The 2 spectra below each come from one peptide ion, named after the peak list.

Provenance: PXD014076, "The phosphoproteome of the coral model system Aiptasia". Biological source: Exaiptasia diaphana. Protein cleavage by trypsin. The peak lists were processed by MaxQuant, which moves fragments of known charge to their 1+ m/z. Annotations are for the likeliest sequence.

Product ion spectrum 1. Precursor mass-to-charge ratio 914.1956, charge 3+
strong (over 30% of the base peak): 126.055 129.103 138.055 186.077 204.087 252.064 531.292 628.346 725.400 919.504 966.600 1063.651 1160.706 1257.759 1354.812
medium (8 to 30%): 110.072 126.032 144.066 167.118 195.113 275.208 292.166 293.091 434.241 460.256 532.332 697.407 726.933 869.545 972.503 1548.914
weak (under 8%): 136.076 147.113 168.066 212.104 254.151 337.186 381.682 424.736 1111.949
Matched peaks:
m/z 147.113: y(1) +K
m/z 275.208: y(2) +K
m/z 869.545: y(8)
m/z 966.600: y(9) +P
m/z 1063.651: y(10) +P
m/z 532.332: y(10)^2+
m/z 1160.706: y(11) +P
m/z 1257.759: y(12) +P
m/z 1354.812: y(13) +P
m/z 1548.914: y(15) +PP
m/z 129.103: y(1)-H2O
m/z 254.151: b(3)-H2O
m/z 292.166: int(PPP)
m/z 337.186: int(PPAA)
m/z 434.241: int(PPPAA)
m/z 460.256: int(PPPPA)
m/z 531.292: int(PPPPAA)
Peptide: ASLPPPPPPPPAAPPPPPPPPPTTVVKK via the M+2 peak, probability 0.90
Backbone bonds with an ion: 9 of 27
Taxon: Exaiptasia diaphana

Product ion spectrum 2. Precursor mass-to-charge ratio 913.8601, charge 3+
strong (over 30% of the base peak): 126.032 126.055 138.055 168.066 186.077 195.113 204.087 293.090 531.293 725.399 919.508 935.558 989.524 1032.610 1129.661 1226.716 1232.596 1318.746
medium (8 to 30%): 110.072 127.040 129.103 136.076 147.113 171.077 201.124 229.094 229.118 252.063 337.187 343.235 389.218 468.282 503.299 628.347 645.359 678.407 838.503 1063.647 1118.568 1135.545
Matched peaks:
m/z 147.113: y(1) +K
m/z 838.503: y(8)
m/z 935.558: y(9) +P
m/z 468.282: y(9)^2+
m/z 1032.610: y(10) +P
m/z 1129.661: y(11) +P
m/z 1226.716: y(12) +P
m/z 1318.746: b(14)
m/z 129.103: y(1)-H2O
m/z 337.187: int(PPAA)
m/z 389.218: int(PPPP)
m/z 531.293: int(PPPPAA)
Peptide: KASLPPPPPPPPAAPPPPPPPPPTTVVK via the M+1 peak, probability 0.90
Backbone bonds with an ion: 7 of 27
Taxon: Exaiptasia diaphana